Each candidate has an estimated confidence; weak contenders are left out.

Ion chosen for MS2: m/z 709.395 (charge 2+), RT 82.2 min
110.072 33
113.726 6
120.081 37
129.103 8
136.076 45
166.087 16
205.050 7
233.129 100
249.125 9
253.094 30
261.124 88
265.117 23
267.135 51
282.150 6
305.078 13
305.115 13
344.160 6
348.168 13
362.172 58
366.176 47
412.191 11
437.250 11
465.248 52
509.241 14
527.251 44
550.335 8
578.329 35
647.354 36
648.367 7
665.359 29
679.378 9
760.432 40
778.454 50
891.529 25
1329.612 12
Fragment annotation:
- 166.09: y1
- 267.14: y2
- 527.25: y4
- 253.09: b2
- 366.18: b3
- 465.25: b4
- 578.33: b5
- 665.36: b6
- 778.45: b7
- 891.53: b8
- 249.13: y2-H2O
- 412.19: y3-H2O
- 509.24: y4-H2O
- 348.17: b3-H2O
- 647.35: b6-H2O
- 760.43: b7-H2O
- 437.25: a4
- 550.34: a5
- 233.13: PY-CO internal
- 261.12: PY internal
- 265.12: YT internal
- 344.16: PYT-H2O internal
- 362.17: PYT internal
- 110.07: imm. H
- 120.08: imm. F
- 136.08: imm. Y
Sequence: HDLVISLIPYTF (very high, 99%)
PTMs: none; Chemical formula: C69H104N14O18; Cleavages seen: 9 of 11; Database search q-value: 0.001; From protein: Saccharopine dehydrogenase [NADP(+), L-glutamate-forming] (SMACR_02595, A0A8S9A061); Residues: 62-73; Taxon: Sordaria macrospora; Cleavage: one end was not made by the enzyme; Stretches of unproven order: H1-D2, P9-Y10

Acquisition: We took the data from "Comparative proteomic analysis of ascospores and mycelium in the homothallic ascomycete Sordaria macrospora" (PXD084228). The sample is from Sordaria macrospora. Sample details: genotype: wild type; medium: SWG medium. Protease: trypsin. Fragmentation by HCD; spectra measured on Q Exactive HF.